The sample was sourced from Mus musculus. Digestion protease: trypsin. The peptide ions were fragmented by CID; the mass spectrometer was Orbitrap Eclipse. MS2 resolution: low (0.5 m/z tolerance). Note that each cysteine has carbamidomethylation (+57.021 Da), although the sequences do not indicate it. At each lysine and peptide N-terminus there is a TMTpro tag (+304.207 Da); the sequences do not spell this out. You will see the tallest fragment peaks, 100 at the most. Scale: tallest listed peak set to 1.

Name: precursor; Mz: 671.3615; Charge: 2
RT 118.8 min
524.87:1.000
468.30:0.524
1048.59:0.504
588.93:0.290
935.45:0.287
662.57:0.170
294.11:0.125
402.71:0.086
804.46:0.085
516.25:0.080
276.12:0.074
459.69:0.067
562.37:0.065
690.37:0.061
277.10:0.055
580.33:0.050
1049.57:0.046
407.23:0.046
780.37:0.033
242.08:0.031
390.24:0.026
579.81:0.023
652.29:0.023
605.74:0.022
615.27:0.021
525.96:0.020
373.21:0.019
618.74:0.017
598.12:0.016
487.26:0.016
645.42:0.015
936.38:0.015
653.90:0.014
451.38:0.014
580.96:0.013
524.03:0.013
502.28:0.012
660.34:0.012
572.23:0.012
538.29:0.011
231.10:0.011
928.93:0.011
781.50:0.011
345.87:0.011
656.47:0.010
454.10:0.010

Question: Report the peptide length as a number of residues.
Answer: It contains 9 residues.

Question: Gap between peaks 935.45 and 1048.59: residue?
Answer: Here the gap is 113.14, a match for leucine or isoleucine (L/I) with its residue mass of 113.08.

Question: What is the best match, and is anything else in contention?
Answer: SGIQNMLQF [0.99]

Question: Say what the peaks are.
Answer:
ion	m/z
y_2-H2O	276.12
y_2	294.11
y_3-NH3	390.24
y_3	407.23
b_3	562.37
y_5	652.29
precursor-H2O²⁺	662.57
b_4	690.37
y_6	780.37
y_6 iso1	781.50
b_5	804.46
b_6	935.45
b_6 iso1	936.38
b_7	1048.59
b_7 iso1	1049.57